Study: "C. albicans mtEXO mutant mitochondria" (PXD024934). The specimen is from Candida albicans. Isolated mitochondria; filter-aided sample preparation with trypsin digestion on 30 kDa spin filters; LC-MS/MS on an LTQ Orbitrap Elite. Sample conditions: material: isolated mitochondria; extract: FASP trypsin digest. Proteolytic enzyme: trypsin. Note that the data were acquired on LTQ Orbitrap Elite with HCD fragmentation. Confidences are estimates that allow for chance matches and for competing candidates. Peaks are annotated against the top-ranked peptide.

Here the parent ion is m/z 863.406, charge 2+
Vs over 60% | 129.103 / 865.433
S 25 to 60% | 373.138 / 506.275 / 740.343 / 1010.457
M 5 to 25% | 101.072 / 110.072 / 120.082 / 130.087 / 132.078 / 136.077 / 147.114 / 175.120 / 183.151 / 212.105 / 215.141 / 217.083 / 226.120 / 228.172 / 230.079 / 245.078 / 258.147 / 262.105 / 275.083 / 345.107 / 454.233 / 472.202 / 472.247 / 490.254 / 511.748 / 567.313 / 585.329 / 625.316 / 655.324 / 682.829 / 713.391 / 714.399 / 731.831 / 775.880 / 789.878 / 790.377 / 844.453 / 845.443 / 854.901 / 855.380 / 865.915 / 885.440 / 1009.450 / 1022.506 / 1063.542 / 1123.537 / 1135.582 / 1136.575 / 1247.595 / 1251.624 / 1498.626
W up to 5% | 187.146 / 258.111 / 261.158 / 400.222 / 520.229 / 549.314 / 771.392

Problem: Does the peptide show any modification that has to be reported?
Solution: None.

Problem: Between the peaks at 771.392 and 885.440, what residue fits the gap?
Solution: The peaks are 114.048 apart, matching asparagine (N) with residue mass 114.043.

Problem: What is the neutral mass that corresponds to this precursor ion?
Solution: 1724.797 Da, obtained as 2 × (m/z − 1.00728).

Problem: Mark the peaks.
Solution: 1498.626 y13, 228.172 b2, 400.222 b4, 771.392 b7, 885.440 b8, 511.748 b9 2+, 1135.582 b10, 625.316 b11 2+, 682.829 b12 2+, 740.343 b13 2+, 789.878 b14 2+, 731.831 b13-NH3 2+, 110.072 imm. H, 790.377 b14 2+ M+1, 1136.575 b10 M+1

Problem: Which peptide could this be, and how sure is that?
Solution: {"KVGDEEINHINDDVE": "very high, 99%"}

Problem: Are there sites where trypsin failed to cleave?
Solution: 1 left uncut: after K1.

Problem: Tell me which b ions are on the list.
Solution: b2, b4, b7, b8, b9, b10, b11, b12, b13 and b14.